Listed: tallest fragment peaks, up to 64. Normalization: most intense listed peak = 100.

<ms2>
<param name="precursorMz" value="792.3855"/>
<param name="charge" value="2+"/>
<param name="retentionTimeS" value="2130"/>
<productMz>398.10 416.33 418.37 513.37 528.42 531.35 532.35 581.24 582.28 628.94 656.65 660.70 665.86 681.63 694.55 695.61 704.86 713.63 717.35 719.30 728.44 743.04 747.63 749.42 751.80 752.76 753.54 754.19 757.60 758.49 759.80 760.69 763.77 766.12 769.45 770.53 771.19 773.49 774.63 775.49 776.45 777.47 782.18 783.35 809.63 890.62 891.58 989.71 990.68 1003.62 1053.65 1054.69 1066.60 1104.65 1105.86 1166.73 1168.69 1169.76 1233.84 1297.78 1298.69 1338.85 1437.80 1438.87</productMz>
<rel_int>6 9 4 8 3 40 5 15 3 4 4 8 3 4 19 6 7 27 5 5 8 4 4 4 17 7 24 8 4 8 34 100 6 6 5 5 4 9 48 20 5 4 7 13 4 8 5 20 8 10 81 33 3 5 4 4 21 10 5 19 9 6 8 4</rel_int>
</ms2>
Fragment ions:
- b4, 416.33
- y4, 418.37
- b5-H2O, 513.37
- b5, 531.35
- b5 M+1, 532.35
- y6, 694.55
- y6 M+1, 695.61
- y12++, 713.63
- b7-NH3, 758.49
- b7, 775.49
- b7 M+1, 776.45
- prec-H2O++, 783.35
- y7, 809.63
- b8, 890.62
- b8 M+1, 891.58
- b9, 1003.62
- y9, 1053.65
- y9 M+1, 1054.69
- b10, 1166.73
- y10, 1168.69
- y10 M+1, 1169.76
- y11, 1297.78
- y11 M+1, 1298.69
- b12, 1338.85
- b13, 1437.80
- b13 M+1, 1438.87
Candidates, best first:
1. GTKEDPM[Oxidation]DIYTAVK, 99%
Molecular formula: C68H110N16O25S; Error: +1.0 ppm; Matched intensity: 48%; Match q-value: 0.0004; Source protein: Putative cell wall binding repeat-containing protein (SAMN02745229_04032, A0A1M6G673); Order not shown by the fragments: G1-T2, P6-M7, T11-A12

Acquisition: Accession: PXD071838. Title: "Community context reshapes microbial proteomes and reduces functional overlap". The protease used was trypsin. MS2 fragmentation method: CID. Fragment tolerance: 0.5 m/z.